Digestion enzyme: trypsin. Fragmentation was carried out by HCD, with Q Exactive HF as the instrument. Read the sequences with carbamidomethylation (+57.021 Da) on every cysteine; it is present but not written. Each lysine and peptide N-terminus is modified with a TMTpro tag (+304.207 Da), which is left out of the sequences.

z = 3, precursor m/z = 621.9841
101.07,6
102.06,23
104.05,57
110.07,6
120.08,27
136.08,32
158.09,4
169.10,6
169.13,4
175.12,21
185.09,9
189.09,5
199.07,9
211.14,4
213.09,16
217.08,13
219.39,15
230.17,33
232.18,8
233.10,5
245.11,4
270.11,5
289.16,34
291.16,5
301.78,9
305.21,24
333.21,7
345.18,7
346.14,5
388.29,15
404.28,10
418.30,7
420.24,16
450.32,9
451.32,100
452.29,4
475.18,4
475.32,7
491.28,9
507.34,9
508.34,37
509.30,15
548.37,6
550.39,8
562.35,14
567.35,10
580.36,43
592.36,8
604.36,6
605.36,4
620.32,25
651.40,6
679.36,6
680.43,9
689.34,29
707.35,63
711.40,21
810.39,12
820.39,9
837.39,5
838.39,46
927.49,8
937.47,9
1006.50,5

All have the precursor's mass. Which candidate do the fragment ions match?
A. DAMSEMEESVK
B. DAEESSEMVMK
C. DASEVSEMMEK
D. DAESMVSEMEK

D: DAESMVSEMEK. Matched b and y ions per candidate: 5 for A, 4 for B, 6 for C and 10 for D.

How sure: secure
Identified fragments:
- 451.32: y1 +K
- 580.36: y2 +E
- 711.40: y3 +M
- 927.49: y5 +SE
- 420.24: b1 +D
- 491.28: b2 +A
- 620.32: b3 +E
- 707.35: b4 +S
- 838.39: b5 +M
- 937.47: b6 +V
- 562.35: y2-H2O
- 689.34: b4-H2O
- 820.39: b5-H2O
- 679.36: a4
- 810.39: a5
- 189.09: int(ES-CO)
- 199.07: int(ES-H2O)
- 217.08: int(ES)
- 102.06: immonium E
- 104.05: immonium M
- 305.21: intact tag